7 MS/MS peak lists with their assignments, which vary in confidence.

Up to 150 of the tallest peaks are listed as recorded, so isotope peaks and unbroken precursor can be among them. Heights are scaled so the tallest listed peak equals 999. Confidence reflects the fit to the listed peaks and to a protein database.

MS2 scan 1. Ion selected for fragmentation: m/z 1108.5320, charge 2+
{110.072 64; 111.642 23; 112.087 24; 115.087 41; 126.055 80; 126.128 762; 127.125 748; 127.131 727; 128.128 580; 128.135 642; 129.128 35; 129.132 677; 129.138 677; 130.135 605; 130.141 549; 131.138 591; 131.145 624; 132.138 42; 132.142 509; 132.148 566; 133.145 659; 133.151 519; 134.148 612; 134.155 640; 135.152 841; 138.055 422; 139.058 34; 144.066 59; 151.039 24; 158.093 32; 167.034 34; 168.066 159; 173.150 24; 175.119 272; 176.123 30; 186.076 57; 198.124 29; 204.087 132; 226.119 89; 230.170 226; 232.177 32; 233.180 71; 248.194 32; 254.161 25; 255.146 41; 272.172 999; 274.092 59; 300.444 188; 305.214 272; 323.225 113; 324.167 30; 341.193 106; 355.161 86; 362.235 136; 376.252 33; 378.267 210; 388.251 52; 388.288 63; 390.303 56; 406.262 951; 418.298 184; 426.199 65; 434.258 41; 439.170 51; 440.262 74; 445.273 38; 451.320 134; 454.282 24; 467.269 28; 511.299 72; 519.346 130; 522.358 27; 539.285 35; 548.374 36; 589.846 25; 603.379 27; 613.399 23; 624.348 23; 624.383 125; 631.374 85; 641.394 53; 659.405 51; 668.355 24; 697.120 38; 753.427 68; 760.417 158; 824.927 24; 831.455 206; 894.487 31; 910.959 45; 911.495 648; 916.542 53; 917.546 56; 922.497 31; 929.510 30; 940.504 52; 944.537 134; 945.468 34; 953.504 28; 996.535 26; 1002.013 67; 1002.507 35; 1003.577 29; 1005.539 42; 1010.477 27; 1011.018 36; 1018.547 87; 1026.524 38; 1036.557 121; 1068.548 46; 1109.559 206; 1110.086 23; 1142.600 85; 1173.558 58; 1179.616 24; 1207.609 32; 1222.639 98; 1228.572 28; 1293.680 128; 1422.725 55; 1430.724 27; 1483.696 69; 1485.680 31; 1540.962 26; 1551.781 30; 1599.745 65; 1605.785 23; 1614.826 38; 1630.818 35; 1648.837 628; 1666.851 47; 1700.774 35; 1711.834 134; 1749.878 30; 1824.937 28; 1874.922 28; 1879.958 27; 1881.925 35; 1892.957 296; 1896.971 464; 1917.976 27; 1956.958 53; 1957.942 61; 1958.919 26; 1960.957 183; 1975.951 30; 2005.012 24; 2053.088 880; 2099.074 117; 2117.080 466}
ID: [TMTpro]-TPQEAIM[Oxidation]DGTEIAVS[Phospho]PR selected as M+1
Confidence: almost certain
Marked peaks:
mz,ion
112.09,immonium R-NH3
126.13,reporter ion
127.13,reporter ion
127.13,reporter ion
128.13,reporter ion
128.14,reporter ion
129.13,reporter ion
129.13,reporter ion
129.14,reporter ion
130.14,reporter ion
130.14,reporter ion
131.14,reporter ion
131.15,reporter ion
132.14,reporter ion
132.14,reporter ion
132.15,reporter ion
133.15,reporter ion
133.15,reporter ion
134.15,reporter ion
134.16,reporter ion
135.15,reporter ion
158.09,y1-NH3
175.12,y1
176.12,y1 isotope
254.16,y2-H2O
255.15,y2-NH3
272.17,y2
305.21,cleaved tag
341.19,y3-H3PO4
355.16,int PQE
378.27,a1
406.26,b1
426.20,int PQEA
439.17,y3
440.26,y4-H3PO4
511.30,y5-H3PO4
539.29,int PQEAI
603.38,a3
624.38,y6-H3PO4
631.37,b3
753.43,y7-H3PO4
760.42,b4
831.46,b5
911.50,y9-H3PO4
916.54,a6
917.55,a6 isotope
944.54,b6
1026.52,y10-H3PO4
1142.60,b8-CH4SO
1173.56,y11-H3PO4
1711.83,y16-H3PO4

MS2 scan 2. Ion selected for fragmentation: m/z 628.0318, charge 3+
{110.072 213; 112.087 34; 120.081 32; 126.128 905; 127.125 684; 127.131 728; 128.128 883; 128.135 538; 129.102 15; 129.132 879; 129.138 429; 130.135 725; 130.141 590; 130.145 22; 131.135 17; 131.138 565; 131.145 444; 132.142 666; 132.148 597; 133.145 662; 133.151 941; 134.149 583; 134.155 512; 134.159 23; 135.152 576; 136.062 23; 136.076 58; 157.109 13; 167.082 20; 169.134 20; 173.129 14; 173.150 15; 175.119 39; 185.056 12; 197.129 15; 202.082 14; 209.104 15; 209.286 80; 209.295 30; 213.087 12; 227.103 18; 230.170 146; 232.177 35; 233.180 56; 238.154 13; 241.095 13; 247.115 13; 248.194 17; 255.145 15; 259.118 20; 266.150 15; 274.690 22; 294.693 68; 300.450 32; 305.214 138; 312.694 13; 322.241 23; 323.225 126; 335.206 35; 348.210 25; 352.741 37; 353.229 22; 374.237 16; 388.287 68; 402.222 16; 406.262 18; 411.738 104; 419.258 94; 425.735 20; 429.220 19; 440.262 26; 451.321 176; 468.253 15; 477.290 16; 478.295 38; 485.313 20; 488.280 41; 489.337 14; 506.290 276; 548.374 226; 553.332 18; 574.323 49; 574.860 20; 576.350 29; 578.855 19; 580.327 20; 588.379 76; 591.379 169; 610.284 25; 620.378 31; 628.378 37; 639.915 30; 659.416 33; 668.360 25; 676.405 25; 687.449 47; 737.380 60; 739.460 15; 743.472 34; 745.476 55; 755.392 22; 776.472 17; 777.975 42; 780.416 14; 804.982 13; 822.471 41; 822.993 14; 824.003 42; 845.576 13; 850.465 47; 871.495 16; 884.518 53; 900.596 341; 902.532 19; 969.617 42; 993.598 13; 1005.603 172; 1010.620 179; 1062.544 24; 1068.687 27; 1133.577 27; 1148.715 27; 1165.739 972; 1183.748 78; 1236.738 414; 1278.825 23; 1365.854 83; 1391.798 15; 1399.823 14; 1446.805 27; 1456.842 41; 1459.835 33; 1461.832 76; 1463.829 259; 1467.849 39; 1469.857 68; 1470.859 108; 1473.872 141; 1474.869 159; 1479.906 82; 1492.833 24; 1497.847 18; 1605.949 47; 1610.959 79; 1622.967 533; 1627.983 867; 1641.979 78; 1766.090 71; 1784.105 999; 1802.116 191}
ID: [TMTpro]-NSIPVS[Phospho]PVRPK[TMTpro]
Confidence: almost certain
Marked peaks:
mz,ion
112.09,immonium R-NH3
126.13,reporter ion
127.13,reporter ion
127.13,reporter ion
128.13,reporter ion
128.14,reporter ion
129.13,reporter ion
129.14,reporter ion
130.14,reporter ion
130.14,reporter ion
130.15,reporter ion
131.14,reporter ion
131.14,reporter ion
131.15,reporter ion
132.14,reporter ion
132.15,reporter ion
133.15,reporter ion
133.15,reporter ion
134.15,reporter ion
134.16,reporter ion
134.16,reporter ion
135.15,reporter ion
274.69,y2 2+
305.21,cleaved tag
352.74,y3 2+
353.23,int PVR
419.26,b1
451.32,y1
478.30,a2
485.31,y6-H3PO4 2+
488.28,b2-H2O
506.29,b2
548.37,y2
591.38,a3
639.92,y9-H3PO4 2+
687.45,y3-NH3
884.52,b6-H3PO4
900.60,y5
969.62,y6-H3PO4
1068.69,y7-H3PO4
1165.74,y8-H3PO4
1236.74,b9-H3PO4
1278.83,y9-H3PO4
1365.85,y10-H3PO4
1446.81,y10-NH3
1463.83,y10

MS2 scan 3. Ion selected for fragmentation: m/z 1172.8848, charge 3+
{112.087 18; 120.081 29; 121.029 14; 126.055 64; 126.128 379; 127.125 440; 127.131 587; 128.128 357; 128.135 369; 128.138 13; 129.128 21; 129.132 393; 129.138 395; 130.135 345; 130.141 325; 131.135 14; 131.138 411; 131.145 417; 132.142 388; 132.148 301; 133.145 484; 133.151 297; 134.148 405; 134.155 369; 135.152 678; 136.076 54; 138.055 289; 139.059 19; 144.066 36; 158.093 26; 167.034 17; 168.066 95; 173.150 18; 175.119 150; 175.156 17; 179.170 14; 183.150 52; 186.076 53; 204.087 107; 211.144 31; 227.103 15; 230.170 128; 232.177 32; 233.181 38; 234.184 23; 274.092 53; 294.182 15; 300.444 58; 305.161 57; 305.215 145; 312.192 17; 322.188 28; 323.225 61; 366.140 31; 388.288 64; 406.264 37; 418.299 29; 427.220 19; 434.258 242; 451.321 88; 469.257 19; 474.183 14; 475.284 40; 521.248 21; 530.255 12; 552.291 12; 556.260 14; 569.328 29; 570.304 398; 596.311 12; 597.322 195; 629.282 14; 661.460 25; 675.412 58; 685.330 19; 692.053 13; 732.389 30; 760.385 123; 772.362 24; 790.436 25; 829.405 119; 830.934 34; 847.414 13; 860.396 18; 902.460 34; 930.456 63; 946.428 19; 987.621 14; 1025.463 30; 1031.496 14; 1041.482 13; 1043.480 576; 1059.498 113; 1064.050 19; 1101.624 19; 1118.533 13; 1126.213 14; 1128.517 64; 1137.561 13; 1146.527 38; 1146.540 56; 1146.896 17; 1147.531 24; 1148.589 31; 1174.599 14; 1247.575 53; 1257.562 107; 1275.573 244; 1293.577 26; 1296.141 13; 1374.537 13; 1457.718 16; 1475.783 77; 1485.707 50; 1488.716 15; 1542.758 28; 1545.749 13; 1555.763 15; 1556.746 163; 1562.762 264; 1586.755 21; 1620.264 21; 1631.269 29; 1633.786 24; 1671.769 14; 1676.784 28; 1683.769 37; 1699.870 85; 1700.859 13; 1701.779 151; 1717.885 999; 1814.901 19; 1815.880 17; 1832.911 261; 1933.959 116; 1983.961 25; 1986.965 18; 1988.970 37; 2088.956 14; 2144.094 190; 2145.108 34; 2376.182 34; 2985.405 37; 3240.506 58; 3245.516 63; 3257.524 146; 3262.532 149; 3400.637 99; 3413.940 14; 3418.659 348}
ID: [TMTpro]-EYYSTESEPLT[Phospho]N[Deamidated]GGQK[TMTpro]PSSSDTFFR
Confidence: highly likely
Marked peaks:
mz,ion
112.09,immonium R-NH3
120.08,immonium F
126.13,reporter ion
127.13,reporter ion
127.13,reporter ion
128.13,reporter ion
128.14,reporter ion
128.14,reporter ion
129.13,reporter ion
129.13,reporter ion
129.14,reporter ion
130.14,reporter ion
130.14,reporter ion
131.14,reporter ion
131.14,reporter ion
131.15,reporter ion
132.14,reporter ion
132.15,reporter ion
133.15,reporter ion
133.15,reporter ion
134.15,reporter ion
134.16,reporter ion
135.15,reporter ion
136.08,immonium Y
158.09,y1-NH3
175.12,y1
183.15,int PL-CO
211.14,int PL
227.10,int EP
305.16,y2-NH3
305.22,cleaved tag
322.19,y2
406.26,a1
427.22,int SEPL
434.26,b1
469.26,y3
474.18,int PSSSD
552.29,y4-H2O
569.33,a2
570.30,y4
597.32,b2
675.41,int GGQK[TMTpro]
685.33,y5
732.39,a3
760.39,b3
772.36,y6
829.41,b4-H2O
830.93,y12 2+
847.41,b4
930.46,b5-H2O
946.43,y8
1025.46,y9-H2O
1043.48,y9
1059.50,b6-H2O
1146.53,b7-H2O
1147.53,b7-H2O isotope
1275.57,b8-H2O
1293.58,b8
1475.78,y10
1485.71,b10-H2O
1586.76,b11-H3PO4
1671.77,b24 2+
1699.87,y13-H2O
1700.86,y13-H2O isotope
1701.78,b12-H3PO4
1717.89,y13
1814.90,y14-H2O
1815.88,y14-NH3
1832.91,y14
2376.18,b16-H3PO4
2985.41,y24-H3PO4

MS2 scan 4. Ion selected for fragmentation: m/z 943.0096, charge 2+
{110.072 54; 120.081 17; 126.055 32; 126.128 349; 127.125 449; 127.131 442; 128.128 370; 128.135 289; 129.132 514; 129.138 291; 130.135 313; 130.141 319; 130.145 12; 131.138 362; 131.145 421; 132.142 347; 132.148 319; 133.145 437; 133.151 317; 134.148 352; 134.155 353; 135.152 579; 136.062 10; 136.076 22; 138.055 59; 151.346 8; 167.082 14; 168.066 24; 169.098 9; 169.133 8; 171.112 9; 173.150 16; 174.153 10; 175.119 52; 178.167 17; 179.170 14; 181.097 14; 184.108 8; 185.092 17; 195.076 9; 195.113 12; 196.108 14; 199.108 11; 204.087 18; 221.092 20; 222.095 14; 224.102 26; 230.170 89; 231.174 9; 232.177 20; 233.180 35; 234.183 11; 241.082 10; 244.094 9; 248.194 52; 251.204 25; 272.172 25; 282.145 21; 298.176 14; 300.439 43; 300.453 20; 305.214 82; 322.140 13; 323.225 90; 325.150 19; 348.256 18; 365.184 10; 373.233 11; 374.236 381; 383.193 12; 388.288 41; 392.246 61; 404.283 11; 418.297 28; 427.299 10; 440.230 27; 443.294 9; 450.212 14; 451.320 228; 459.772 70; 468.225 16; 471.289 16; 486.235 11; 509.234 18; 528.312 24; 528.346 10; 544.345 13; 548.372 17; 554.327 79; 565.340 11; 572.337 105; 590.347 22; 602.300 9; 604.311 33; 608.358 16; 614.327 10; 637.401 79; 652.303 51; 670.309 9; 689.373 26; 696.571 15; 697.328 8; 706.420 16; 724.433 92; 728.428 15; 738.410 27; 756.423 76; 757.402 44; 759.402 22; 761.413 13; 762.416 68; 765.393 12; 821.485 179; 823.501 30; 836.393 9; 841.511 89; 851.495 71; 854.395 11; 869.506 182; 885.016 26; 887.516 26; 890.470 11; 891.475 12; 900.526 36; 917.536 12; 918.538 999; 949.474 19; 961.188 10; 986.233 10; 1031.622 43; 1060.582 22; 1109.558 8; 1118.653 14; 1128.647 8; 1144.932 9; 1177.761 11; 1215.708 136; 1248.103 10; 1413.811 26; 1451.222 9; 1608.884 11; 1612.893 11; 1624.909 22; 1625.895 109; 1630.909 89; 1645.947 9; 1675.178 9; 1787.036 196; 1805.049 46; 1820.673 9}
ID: [TMTpro]-S[Phospho]PTPSLPPSWK[TMTpro]
Confidence: highly likely
Marked peaks:
mz,ion
126.13,reporter ion
127.13,reporter ion
127.13,reporter ion
128.13,reporter ion
128.14,reporter ion
129.13,reporter ion
129.14,reporter ion
130.14,reporter ion
130.14,reporter ion
130.15,reporter ion
131.14,reporter ion
131.15,reporter ion
132.14,reporter ion
132.15,reporter ion
133.15,reporter ion
133.15,reporter ion
134.15,reporter ion
134.16,reporter ion
135.15,reporter ion
167.08,int PS-H2O
171.11,int PT-CO
181.10,int PT-H2O
185.09,int PS
195.11,int PP
199.11,int PT
282.15,int PPS
298.18,int PSL
305.21,cleaved tag
383.19,int PTPS
451.32,y1
459.77,y5 2+
468.23,int PPSW
471.29,b2-H3PO4
572.34,b3-H3PO4
608.36,y8 2+
637.40,y2
652.30,b3-H2O
670.31,b3
706.42,y3-H2O
724.43,y3
756.42,b5-H3PO4
821.49,y4
836.39,b5-H2O
854.40,b5
869.51,b6-H3PO4
900.53,y5-H2O
918.54,y5
949.47,b6-H2O
1031.62,y6
1118.65,y7
1215.71,y8
1413.81,y10

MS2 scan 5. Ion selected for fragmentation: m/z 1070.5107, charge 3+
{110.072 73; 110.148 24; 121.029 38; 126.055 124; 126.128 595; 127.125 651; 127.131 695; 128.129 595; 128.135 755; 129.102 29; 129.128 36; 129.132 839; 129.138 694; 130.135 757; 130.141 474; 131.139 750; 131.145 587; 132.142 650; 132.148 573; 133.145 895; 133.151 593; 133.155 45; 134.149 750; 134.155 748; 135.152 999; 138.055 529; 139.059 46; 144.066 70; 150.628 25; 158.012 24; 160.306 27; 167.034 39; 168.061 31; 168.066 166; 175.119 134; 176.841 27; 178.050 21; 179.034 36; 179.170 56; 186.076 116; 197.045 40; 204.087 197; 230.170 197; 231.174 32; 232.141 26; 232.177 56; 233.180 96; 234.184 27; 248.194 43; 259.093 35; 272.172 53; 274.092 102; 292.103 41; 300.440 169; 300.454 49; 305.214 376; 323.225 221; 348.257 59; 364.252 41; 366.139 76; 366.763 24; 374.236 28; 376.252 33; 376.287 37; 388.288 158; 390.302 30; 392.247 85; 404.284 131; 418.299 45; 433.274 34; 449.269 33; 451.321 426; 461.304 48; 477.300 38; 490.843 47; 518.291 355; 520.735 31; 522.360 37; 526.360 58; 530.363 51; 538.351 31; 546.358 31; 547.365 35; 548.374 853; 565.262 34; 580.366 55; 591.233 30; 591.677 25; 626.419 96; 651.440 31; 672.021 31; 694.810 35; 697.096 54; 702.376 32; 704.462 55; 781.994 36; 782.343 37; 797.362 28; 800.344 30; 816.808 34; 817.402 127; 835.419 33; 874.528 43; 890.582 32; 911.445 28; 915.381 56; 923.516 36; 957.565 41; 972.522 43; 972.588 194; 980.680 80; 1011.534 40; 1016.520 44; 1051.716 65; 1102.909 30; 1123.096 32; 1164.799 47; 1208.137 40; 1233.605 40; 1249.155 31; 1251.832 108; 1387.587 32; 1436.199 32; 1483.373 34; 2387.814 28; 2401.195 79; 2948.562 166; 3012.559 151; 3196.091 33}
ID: [TMTpro]-SGS[Phospho]PSDNS[Phospho]GAEEM[Oxidation]EVSLAK[TMTpro]PK[TMTpro] selected as M+1
Confidence: highly likely
Alternative assignments: [TMTpro]-SGS[Phospho]PSDN[Deamidated]S[Phospho]GAEEM[Oxidation]EVSLAK[TMTpro]PK[TMTpro], less likely
Marked peaks under the best match:
mz,ion
126.13,reporter ion
127.13,reporter ion
127.13,reporter ion
128.13,reporter ion
128.14,reporter ion
129.13,reporter ion
129.13,reporter ion
129.14,reporter ion
130.14,reporter ion
130.14,reporter ion
131.14,reporter ion
131.15,reporter ion
132.14,reporter ion
132.15,reporter ion
133.15,reporter ion
133.15,reporter ion
133.16,reporter ion
134.15,reporter ion
134.16,reporter ion
135.15,reporter ion
305.21,cleaved tag
364.25,a1
392.25,b1
449.27,b2
451.32,y1
490.84,y3 2+
518.29,b3-H3PO4
526.36,y4 2+
530.36,y2-H2O
548.37,y2
626.42,y6 2+
702.38,b5-H3PO4
704.46,int SLAK[TMTpro]
782.34,b5-H2O
817.40,b6-H3PO4
915.38,b6
980.68,y3
1051.72,y4
1164.80,y5
1251.83,y6

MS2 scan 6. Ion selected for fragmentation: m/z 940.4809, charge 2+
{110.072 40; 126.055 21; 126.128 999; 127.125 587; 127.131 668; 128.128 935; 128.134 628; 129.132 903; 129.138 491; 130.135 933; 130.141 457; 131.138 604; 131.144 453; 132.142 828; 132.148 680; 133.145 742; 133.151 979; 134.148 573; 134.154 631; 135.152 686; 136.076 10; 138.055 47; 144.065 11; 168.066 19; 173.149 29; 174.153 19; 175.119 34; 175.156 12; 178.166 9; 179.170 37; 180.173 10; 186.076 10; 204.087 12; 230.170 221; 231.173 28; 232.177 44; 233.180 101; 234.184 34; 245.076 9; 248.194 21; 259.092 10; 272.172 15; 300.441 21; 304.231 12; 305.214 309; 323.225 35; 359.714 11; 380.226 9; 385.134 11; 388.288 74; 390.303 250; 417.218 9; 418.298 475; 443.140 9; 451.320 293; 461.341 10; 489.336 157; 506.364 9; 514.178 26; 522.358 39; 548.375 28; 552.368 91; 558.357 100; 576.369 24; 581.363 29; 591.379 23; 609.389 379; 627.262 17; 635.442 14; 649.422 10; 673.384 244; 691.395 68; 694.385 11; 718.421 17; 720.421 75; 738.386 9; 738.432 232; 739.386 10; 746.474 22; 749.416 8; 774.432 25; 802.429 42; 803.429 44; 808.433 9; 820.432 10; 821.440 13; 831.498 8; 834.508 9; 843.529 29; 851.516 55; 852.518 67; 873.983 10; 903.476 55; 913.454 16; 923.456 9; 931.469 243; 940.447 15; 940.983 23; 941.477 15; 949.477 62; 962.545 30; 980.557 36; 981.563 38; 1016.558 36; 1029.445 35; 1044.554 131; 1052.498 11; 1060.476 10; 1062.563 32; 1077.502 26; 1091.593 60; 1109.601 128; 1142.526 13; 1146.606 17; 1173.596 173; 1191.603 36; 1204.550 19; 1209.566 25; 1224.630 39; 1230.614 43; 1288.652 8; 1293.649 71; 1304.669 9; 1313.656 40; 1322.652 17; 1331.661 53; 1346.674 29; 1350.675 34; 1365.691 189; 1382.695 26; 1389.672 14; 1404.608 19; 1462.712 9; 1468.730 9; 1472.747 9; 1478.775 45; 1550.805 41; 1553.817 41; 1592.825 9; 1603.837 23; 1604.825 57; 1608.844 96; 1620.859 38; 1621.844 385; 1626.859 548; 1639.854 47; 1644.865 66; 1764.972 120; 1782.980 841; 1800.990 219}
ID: [TMTpro]-IASDEEIQ[Deamidated]GT[Phospho]K[TMTpro]
Confidence: more likely than not
Marked peaks:
mz,ion
126.13,reporter ion
127.13,reporter ion
127.13,reporter ion
128.13,reporter ion
128.13,reporter ion
129.13,reporter ion
129.14,reporter ion
130.14,reporter ion
130.14,reporter ion
131.14,reporter ion
131.14,reporter ion
132.14,reporter ion
132.15,reporter ion
133.15,reporter ion
133.15,reporter ion
134.15,reporter ion
134.15,reporter ion
135.15,reporter ion
305.21,cleaved tag
390.30,a1
418.30,b1
451.32,y1
461.34,a2
489.34,b2
548.38,a3
558.36,b3-H2O
576.37,b3
591.38,y3-H3PO4
673.38,b4-H2O
691.40,b4
720.42,y4-H3PO4
802.43,b5-H2O
820.43,b5
949.48,b6
962.55,y6-H3PO4
1044.55,b7-H2O
1062.56,b7
1091.59,y7-H3PO4
1173.60,b8-H2O
1191.60,b8
1230.61,b9-H2O
1293.65,y9-H3PO4
1331.66,b10-H3PO4

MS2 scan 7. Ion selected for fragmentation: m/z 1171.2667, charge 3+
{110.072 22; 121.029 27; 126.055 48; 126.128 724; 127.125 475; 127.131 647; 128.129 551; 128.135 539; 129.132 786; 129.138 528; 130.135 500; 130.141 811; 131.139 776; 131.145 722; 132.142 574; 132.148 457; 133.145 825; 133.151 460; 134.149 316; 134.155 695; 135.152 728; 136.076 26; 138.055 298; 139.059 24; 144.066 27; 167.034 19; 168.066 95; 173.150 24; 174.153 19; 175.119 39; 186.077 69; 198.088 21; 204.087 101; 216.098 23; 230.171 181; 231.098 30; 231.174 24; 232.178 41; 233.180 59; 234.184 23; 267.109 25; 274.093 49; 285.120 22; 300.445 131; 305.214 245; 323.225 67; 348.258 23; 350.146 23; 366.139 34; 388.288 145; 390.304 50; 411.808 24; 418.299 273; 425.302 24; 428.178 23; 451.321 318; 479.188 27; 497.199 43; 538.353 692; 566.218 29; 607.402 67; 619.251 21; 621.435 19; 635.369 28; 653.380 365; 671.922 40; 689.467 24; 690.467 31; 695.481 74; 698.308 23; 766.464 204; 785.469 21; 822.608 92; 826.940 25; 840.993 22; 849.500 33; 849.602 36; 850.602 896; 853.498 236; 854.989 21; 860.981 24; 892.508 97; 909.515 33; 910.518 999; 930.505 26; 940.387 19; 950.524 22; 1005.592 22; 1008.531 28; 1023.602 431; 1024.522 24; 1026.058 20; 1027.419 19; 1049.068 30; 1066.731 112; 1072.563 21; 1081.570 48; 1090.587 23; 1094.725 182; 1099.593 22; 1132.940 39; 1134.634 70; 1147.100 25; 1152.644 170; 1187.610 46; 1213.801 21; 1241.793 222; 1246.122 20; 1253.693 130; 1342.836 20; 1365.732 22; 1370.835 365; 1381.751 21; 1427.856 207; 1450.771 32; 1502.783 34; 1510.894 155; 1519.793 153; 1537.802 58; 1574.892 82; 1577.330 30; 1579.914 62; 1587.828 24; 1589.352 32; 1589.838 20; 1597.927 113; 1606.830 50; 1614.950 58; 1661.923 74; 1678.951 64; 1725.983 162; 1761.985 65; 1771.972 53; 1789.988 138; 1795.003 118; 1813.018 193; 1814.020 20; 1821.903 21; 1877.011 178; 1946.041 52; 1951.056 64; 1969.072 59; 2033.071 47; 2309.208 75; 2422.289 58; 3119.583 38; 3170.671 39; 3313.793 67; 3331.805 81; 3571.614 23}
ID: [TMTpro]-LK[TMTpro]PFFEGM[Oxidation]SQSSSQT[Phospho]EIGSLN[Deamidated]SK[TMTpro]
Confidence: highly likely
Marked peaks:
mz,ion
126.13,reporter ion
127.13,reporter ion
127.13,reporter ion
128.13,reporter ion
128.14,reporter ion
129.13,reporter ion
129.14,reporter ion
130.14,reporter ion
130.14,reporter ion
131.14,reporter ion
131.15,reporter ion
132.14,reporter ion
132.15,reporter ion
133.15,reporter ion
133.15,reporter ion
134.15,reporter ion
134.16,reporter ion
135.15,reporter ion
198.09,int SQ-H2O
216.10,int SQ
305.21,cleaved tag
390.30,a1
418.30,b1
451.32,y1
538.35,y2
635.37,y3-H2O
653.38,y3
766.46,y4
822.61,a2
850.60,b2
853.50,y5
892.51,y6-H2O
910.52,y6
930.51,b11-NH3 2+
1005.59,y7-H2O
1023.60,y7
1066.73,a4
1094.73,b4
1134.63,y8-H2O
1152.64,y8
1213.80,a5
1241.79,b5
1342.84,a6
1370.84,b6
1427.86,b7
1450.77,y11-H3PO4
1510.89,b8-CH4SO
1537.80,y12-H3PO4
1574.89,b8
1597.93,b9-CH4SO
1661.92,b9
1725.98,b10-CH4SO
1761.99,a10
1771.97,b10-H2O
1789.99,b10
1813.02,b11-CH4SO
1814.02,b11-CH4SO isotope
1877.01,b11
1946.04,b12-H2O
2033.07,b13-H2O

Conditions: Taxon: Homo sapiens. SP3 digestion with Lys-C/trypsin, serial TiO2 then Fe-NTA phosphopeptide enrichment, TMTpro labelling, high-pH reversed-phase fractionation into 12 fractions, nanoLC C18 on Q Exactive HF-X, MS2 by HCD. Protease for the digest: trypsin. The instrument was Q Exactive HF-X. These are deconvoluted peaks, so an ion of higher charge, the precursor included, can appear at its 1+ m/z.